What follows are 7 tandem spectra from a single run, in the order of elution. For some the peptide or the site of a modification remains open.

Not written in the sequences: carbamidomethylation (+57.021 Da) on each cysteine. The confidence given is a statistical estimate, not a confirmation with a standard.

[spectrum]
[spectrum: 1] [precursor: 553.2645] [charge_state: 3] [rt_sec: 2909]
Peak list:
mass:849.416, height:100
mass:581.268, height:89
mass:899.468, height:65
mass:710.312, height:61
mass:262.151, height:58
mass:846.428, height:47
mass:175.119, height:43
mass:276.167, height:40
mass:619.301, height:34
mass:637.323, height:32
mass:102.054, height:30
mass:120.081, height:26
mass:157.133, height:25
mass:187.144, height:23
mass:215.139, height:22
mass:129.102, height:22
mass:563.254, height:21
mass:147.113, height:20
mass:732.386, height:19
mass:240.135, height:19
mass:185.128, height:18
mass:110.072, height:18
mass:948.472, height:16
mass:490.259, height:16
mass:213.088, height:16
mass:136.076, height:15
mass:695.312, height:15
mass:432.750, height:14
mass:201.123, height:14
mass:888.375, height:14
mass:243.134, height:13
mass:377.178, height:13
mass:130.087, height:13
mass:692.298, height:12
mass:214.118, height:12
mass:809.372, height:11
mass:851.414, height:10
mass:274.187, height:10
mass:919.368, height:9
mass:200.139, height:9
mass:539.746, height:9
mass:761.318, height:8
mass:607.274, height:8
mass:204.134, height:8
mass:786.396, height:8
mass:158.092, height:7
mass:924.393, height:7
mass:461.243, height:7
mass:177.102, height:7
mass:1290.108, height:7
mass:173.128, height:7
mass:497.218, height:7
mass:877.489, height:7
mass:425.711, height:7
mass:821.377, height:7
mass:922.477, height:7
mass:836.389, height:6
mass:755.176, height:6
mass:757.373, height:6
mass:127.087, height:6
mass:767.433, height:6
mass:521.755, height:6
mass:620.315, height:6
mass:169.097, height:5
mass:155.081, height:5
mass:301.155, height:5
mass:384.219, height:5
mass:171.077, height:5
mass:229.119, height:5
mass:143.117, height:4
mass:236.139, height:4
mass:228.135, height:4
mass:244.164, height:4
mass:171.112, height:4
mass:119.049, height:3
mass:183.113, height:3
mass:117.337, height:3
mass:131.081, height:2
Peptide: LELHGSPDVESW[Dioxidation]TR
Certainty: 0.85
Mods: dioxidation on W12 | Formula: C71H108N20O26 | Error: -1.6 ppm | Order not shown by the fragments: L1-E2, L3-S6, S11-W12
Annotation:
b8 849.416
y4 581.268
y5 710.312
y1 175.119
y2 276.167
b6 637.323
immonium E 102.054
a2 215.139
y4-H2O 563.254
immonium H 110.072
b9 948.472
b2 243.134
y5-H2O 692.298
y6 809.372
y1-NH3 158.092
y7 924.393

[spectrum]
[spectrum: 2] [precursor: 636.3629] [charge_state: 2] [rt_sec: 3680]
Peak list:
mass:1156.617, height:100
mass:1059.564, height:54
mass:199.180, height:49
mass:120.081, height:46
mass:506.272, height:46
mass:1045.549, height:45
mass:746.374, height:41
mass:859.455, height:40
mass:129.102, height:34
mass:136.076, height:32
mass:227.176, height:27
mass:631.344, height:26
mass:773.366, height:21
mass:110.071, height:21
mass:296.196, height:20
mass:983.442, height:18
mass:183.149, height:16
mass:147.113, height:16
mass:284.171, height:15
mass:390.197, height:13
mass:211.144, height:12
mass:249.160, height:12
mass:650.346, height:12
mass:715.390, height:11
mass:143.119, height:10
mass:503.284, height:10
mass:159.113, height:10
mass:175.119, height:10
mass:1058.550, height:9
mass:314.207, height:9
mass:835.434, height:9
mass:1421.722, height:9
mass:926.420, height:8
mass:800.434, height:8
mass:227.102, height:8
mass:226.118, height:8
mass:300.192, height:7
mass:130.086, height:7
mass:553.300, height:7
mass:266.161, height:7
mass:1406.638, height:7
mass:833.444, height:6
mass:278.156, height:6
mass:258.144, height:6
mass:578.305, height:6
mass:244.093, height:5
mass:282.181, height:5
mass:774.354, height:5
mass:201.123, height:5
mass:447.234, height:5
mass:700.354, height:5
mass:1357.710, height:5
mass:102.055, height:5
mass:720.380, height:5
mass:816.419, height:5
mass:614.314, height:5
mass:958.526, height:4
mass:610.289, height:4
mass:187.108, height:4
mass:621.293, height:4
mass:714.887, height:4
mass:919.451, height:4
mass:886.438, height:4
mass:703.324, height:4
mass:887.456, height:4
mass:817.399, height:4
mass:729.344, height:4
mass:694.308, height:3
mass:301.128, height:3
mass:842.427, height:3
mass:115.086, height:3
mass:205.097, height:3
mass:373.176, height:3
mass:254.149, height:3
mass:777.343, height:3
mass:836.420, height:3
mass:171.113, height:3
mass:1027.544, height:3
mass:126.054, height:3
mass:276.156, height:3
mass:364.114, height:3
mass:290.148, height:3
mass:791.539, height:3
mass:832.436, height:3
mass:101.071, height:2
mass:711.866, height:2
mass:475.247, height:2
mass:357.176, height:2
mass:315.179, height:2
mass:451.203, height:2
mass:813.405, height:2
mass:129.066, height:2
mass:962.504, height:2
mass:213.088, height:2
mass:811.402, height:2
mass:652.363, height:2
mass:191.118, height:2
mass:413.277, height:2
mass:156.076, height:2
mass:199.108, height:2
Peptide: ILSVLN[Deamidated]QINEK
Certainty: 0.99
Mods: deamidation on N6 | Formula: C56H98N14O19 | Error: -1.6 ppm | Order not shown by the fragments: none
Annotation:
a2 199.180
y9 1045.549
y6 746.374
y7 859.455
y1-H2O 129.102
b2 227.176
y5 631.344
b3-H2O 296.196
y1 147.113
y3 390.197
y4 503.284
b3 314.207
internal-LSV 300.192
y1-NH3 130.086
y2-H2O 258.144
internal-LSV-H2O 282.181
immonium E 102.055
y5-NH3 614.314
y8 958.526
y6-NH3 729.344
y7-NH3 842.427
y3-NH3 373.176
y9-H2O 1027.544
y2 276.156
immonium Q 101.071
internal-LN[Deamidated]Q 357.176
b4 413.277

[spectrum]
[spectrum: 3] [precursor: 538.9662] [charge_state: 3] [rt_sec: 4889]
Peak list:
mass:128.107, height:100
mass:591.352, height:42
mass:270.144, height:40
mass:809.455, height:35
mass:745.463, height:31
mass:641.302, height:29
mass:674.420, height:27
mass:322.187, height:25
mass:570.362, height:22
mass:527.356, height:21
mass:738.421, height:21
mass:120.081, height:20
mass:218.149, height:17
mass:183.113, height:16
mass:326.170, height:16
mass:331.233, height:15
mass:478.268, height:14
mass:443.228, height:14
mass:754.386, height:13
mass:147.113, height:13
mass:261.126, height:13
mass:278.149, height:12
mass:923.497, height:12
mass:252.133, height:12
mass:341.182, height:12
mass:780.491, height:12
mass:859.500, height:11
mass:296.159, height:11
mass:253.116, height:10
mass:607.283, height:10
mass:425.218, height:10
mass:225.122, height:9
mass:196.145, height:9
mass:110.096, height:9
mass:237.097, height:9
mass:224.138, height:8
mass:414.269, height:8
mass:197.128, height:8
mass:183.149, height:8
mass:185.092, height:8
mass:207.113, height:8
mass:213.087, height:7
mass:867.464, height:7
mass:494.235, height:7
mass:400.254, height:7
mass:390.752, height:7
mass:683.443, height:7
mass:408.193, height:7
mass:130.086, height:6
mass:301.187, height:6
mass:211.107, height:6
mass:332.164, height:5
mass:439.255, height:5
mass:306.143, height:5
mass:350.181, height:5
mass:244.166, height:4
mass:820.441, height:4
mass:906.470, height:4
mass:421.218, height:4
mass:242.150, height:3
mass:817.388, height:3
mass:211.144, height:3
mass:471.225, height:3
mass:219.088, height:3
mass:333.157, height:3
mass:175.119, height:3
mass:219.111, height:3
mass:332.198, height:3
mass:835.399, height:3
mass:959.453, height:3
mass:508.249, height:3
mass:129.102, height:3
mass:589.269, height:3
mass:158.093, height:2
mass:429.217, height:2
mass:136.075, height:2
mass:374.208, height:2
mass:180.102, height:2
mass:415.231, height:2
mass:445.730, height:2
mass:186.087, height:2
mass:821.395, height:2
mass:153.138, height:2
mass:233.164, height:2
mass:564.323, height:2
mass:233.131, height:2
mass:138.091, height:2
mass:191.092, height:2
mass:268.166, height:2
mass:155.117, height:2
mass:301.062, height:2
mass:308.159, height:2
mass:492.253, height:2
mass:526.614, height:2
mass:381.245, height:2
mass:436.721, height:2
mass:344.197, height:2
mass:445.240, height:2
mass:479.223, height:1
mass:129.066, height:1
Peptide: [Acetyl]-GHLAADLDPLGIVGPK
Certainty: 0.85
Mods: acetylation on the N-terminus | Formula: C73H119N19O22 | Error: -0.6 ppm | Order not shown by the fragments: G1-H2, L7-D8, G11-I12
Annotation:
a3 322.187
y6 570.362
y1 147.113
y8 780.491
b6 607.283
b2 237.097
y4 400.254
y8 2+ 390.752
y7 683.443
y1-NH3 130.086
y3 301.187
y9-H2O 2+ 439.255
b3 350.181
y2 244.166
b4 421.218
b8-H2O 817.388
b2-H2O 219.088
b8 835.399
y1-H2O 129.102
b6-H2O 589.269
b5 492.253

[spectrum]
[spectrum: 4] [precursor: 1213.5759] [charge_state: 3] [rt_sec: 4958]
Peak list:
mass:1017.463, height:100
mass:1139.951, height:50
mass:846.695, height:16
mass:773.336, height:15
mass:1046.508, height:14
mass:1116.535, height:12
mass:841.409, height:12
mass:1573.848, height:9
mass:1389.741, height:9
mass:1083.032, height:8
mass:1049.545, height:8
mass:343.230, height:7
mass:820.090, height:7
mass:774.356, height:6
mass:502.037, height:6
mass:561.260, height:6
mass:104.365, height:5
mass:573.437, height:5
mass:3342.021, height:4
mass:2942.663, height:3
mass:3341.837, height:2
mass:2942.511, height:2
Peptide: KLVELILHM[Oxidation]DDDQDPELAAQCAVPFPDQEER with an M+1 precursor
Certainty: 0.55
Annotation:
y8 1017.463
y6 773.336
b18 2+ 1046.508
y9 1116.535
b14 2+ 841.409
y4 561.260

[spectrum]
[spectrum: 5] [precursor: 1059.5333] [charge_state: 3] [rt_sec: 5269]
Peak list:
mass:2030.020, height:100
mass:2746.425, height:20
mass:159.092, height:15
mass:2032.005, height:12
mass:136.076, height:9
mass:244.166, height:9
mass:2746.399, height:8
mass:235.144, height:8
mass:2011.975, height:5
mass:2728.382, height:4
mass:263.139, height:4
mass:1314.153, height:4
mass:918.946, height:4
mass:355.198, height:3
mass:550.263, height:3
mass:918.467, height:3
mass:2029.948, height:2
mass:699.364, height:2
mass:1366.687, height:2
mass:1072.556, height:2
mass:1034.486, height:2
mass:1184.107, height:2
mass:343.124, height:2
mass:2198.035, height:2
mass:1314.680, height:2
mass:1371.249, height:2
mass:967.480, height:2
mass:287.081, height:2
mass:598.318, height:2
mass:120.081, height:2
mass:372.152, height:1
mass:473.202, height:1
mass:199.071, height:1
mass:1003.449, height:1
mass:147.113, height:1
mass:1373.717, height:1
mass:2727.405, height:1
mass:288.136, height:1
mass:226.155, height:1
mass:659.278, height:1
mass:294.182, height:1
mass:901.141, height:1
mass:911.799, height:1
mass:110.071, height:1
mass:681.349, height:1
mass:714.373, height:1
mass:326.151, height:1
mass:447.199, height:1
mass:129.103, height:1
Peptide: VYWTN[Deamidated]GAQIIPPHDEGIQESILNNLEPK
Certainty: 0.80
Annotation:
y18 2030.020
immonium W 159.092
immonium Y 136.076
y2 244.166
a2 235.144
y18-H2O 2011.975
y25 2728.382
b2 263.139
y24 2+ 1314.153
y3-H2O 355.198
b4 550.263
y16 2+ 918.467
b9 1034.486
y21-NH3 2+ 1184.107
internal-N[Deamidated]GAQ 372.152
y1 147.113
internal-WT 288.136
y2-H2O 226.155
immonium H 110.071
y6 714.373
internal-PPHD 447.199
y1-H2O 129.103

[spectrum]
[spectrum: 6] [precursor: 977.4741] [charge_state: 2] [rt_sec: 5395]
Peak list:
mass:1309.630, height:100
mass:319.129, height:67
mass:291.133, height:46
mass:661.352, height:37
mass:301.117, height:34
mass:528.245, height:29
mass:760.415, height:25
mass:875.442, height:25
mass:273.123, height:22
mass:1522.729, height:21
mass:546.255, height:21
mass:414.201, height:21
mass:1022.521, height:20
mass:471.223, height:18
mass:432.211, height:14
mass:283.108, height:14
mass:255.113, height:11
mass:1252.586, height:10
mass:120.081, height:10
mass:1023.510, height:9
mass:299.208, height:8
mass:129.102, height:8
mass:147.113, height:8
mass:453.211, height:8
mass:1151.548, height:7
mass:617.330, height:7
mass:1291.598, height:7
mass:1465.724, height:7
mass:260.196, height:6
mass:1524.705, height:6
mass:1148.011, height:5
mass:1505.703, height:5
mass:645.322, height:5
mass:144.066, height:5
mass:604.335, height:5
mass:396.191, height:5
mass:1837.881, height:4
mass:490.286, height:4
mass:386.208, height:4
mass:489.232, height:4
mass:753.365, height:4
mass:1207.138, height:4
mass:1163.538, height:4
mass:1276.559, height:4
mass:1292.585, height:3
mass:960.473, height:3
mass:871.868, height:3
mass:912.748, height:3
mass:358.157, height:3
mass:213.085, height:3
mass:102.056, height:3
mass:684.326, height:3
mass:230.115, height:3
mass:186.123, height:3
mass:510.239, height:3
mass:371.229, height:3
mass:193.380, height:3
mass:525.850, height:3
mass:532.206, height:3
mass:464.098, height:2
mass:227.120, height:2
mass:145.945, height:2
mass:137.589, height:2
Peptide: [Acetyl]-EFLGGVGTEFDVGNTELK
Certainty: 0.40
Annotation:
y12 1309.630
b2 319.129
a2 291.133
y6 661.352
b2-H2O 301.117
b5-H2O 528.245
y7 760.415
y8 875.442
y15 1522.729
b5 546.255
b3-H2O 414.201
y9 1022.521
b4-H2O 471.223
b3 432.211
y11 1252.586
immonium F 120.081
y1-H2O 129.102
y1 147.113
y10 1151.548
a6 617.330
y12-H2O 1291.598
y14 1465.724
y2 260.196
y15-NH3 1505.703
b6 645.322
a1 144.066
y5 604.335
y4 490.286
b4 489.232
y15-NH3 2+ 753.365
y12-NH3 1292.585
immonium E 102.056
b7-H2O 684.326
y3-H2O 371.229

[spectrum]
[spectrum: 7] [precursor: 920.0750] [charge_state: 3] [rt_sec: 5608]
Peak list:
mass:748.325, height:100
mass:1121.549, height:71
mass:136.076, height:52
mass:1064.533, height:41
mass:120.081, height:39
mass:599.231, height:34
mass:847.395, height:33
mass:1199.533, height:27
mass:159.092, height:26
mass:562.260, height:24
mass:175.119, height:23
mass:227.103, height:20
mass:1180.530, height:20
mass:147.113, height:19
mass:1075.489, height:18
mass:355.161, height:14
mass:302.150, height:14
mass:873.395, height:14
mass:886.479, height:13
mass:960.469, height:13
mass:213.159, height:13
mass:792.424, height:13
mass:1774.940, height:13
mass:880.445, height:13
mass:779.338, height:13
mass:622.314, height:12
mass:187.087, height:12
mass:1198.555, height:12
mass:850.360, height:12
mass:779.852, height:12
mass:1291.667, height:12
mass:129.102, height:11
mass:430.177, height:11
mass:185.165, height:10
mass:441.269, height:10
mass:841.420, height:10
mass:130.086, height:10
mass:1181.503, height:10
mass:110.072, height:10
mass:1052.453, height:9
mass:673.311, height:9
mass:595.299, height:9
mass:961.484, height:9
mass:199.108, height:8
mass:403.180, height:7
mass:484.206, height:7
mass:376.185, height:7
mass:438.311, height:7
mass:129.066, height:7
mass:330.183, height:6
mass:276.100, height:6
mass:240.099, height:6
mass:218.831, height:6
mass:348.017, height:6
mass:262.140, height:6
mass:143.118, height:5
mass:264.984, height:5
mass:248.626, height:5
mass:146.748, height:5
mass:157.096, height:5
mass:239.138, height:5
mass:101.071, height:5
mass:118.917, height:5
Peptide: AWN[Deamidated]GWYATTFPEQEDLVGEWNDK with an M+1 precursor
Certainty: 0.90
Mods: deamidation on N3 | Formula: C127H169N29O41 | Order not shown by the fragments: A1-G4, W5-A7, P11-E14, G18-E19
Annotation:
y6 748.325
immonium Y 136.076
immonium F 120.081
b5-NH3 599.231
y7 847.395
b10 1199.533
immonium W 159.092
y4 562.260
internal-PE 227.103
y1 147.113
y9 1075.489
internal-PEQ 355.161
y8 960.469
internal-LV 213.159
b7 850.360
y13 2+ 779.852
y1-H2O 129.102
b4 430.177
internal-LV-CO 185.165
y1-NH3 130.086
b10-H2O 1181.503
b9 1052.453
internal-PE-CO 199.108
internal-PEQE 484.206
y3 376.185
y2 262.140
internal-VG 157.096
immonium Q 101.071

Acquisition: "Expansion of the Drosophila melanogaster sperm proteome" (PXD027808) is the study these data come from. The biological source of the sample is Drosophila melanogaster. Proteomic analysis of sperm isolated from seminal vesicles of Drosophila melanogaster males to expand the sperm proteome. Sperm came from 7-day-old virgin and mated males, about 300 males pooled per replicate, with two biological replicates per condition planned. Experimental condition: strain: w1118; material: sperm from seminal vesicles; time: 7 days old; medium: cornmeal medium. enzyme=trypsin. For these measurements the instrument was Q Exactive.